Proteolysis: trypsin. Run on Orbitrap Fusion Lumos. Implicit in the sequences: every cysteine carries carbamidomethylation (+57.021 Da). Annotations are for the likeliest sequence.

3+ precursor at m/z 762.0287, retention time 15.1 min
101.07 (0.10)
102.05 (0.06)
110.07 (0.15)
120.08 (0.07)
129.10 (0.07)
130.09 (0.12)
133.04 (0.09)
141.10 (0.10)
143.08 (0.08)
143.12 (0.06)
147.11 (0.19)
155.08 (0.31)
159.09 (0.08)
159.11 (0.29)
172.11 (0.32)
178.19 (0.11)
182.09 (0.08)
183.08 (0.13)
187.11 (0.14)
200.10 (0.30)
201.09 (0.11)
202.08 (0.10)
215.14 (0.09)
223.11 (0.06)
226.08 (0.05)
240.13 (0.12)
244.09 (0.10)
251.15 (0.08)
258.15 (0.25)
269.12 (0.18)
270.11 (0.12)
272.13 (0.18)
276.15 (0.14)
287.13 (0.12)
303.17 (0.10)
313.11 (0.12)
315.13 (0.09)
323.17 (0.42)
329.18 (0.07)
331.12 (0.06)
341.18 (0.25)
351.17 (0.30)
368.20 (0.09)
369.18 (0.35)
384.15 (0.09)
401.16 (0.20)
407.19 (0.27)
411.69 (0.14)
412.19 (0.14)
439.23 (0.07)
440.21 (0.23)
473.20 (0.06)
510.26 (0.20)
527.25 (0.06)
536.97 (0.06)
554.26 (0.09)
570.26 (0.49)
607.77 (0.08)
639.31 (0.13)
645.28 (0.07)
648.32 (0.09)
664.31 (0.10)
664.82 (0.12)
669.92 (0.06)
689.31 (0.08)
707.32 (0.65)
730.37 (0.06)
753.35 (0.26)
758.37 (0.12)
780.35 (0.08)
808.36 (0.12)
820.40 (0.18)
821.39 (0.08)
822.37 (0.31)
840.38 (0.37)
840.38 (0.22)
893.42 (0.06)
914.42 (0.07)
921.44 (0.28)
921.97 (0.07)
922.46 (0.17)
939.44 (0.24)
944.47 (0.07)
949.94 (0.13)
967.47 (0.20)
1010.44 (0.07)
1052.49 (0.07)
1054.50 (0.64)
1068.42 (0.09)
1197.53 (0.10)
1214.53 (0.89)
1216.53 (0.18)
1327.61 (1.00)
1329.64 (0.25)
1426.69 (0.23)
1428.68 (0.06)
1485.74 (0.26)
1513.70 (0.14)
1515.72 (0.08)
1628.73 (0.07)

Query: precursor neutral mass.
2283.064 Da, i.e. (m/z − 1.00728) × 3.

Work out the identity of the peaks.
147.11	y1 +K
276.15	y2 +E
407.19	y3 +M
570.26	y4 +Y
707.32	y5 +H
820.40	y6 +L
967.47	y7 +F
1054.50	y8 +S
1214.53	y9 +C
607.77	y9 2+
1327.61	y10 +I
664.31	y10 2+
1426.69	y11 +V
1513.70	y12 +S
914.42	y15 2+ +AEN
949.94	y16 2+ +A
200.10	b2 +QA
287.13	b3 +S
939.44	b17 2+
129.10	y1-H2O
130.09	y1-NH3
258.15	y2-H2O
689.31	y5-H2O
182.09	b2-H2O
183.08	b2-NH3
269.12	b3-H2O
270.11	b3-NH3
368.20	b4-H2O
369.18	b4-NH3
439.23	b5-H2O
440.21	b5-NH3
510.26	b6-H2O
639.31	b7-H2O
753.35	b8-H2O
840.38	b9-H2O
101.07	a1
172.11	a2
143.08	internal AA
159.11	internal SV-CO
187.11	internal SV
201.09	internal AE
202.08	internal NS
226.08	internal EN-H2O
244.09	internal EN
313.11	internal ENS-H2O
315.13	internal AEN
329.18	internal ASVA
331.12	internal ENS
102.05	imm E
110.07	imm H
120.08	imm F
133.04	imm C(cam)
664.82	y10 2+ 13C

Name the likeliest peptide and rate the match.
1) QASVAAENSVICSFLHYMEK, 99%